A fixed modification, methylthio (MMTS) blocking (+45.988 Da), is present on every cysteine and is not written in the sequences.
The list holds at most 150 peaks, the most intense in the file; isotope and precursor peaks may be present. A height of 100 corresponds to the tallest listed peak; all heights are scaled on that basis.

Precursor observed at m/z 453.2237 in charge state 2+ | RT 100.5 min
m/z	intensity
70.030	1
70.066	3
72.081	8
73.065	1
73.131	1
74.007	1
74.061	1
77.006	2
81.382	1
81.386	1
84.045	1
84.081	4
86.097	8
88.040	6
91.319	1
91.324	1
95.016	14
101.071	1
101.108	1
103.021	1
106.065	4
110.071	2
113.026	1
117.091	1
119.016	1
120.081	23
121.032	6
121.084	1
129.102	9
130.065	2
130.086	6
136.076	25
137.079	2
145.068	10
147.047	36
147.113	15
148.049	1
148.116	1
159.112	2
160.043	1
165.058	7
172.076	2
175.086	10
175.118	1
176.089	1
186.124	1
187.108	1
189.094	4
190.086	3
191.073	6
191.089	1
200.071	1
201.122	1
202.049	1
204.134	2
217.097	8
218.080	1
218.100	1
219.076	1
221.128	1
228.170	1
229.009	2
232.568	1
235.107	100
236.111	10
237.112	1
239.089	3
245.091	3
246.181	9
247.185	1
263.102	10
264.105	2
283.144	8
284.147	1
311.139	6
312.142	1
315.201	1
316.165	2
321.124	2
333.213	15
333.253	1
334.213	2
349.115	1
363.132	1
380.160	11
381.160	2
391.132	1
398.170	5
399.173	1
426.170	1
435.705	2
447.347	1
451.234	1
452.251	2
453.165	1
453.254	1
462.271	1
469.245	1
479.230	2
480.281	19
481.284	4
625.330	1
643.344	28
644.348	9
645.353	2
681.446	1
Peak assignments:
y1	147.113
y2	246.181
y3	333.213
y4	480.281
y5	643.344
b2	263.102
b3	426.170
y1-18	129.102
y1-17	130.086
y2-18	228.170
y3-18	315.201
y4-18	462.271
y5-18	625.330
b2-18	245.091
a1	88.040
a2	235.107
a3	398.170
internal SV-28	159.112
internal SV	187.108
internal FY-28	283.144
internal FY	311.139
V immonium	72.081
K-17 immonium	84.081
K immonium	101.108
F immonium	120.081
Y immonium	136.076
F immonium iso1	121.084
Y immonium iso1	137.079
y1 iso1	148.116
a2 iso1	236.111
a2 iso2	237.112
y2 iso1	247.185
b2 iso1	264.105
internal FY-28 iso1	284.147
internal FY iso1	312.142
y3 iso1	334.213
a3 iso1	399.173
y4 iso1	481.284
y5 iso1	644.348
y5 iso2	645.353
Putative peptide: DFYFSVK, probability 99%
Molecular formula: C45H60N8O12
Theoretical neutral mass: 904.4331 Da
Error: -0.2 ppm
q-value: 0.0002

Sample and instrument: Sample organism: Homo sapiens. Experimental condition: strain: HEK293T; material: cells (anti-FLAG immunoprecipitate); time: 48 h after transfection; extract: glycine eluate, trypsin digest. Enzyme used for proteolysis: trypsin. These are HCD spectra acquired on Q Exactive.